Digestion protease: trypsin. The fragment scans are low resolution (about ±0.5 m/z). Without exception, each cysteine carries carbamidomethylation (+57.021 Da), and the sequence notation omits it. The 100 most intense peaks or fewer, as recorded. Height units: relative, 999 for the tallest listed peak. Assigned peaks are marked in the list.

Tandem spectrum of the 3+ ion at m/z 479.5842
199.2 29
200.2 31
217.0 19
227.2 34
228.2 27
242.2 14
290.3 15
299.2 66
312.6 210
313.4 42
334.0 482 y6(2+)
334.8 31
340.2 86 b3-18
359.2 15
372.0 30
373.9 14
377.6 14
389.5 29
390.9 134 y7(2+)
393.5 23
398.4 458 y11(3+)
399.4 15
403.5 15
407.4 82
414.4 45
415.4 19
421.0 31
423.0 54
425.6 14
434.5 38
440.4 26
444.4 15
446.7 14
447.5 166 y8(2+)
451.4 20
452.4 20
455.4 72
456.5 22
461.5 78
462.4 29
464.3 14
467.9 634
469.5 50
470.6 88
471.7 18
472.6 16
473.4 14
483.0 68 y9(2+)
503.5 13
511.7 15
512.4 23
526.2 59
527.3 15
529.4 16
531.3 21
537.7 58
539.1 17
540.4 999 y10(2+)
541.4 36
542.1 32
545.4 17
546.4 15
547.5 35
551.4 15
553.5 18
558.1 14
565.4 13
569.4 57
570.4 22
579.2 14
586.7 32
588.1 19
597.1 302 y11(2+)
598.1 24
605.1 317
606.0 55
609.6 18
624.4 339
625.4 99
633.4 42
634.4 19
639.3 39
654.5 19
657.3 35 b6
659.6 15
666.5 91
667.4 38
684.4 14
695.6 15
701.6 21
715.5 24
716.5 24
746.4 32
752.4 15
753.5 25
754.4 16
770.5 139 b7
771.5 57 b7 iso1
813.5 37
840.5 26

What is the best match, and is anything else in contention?
EDIDALLAQSHPK
Est. probability: 99%

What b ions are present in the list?
b6 and b7.

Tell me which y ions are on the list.
y6, y7, y8, y9, y10 and y11.

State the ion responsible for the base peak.
The signal at m/z 540.4 is annotated y10(2+): the last 10 residues (DALLAQSHPK), charge 2+.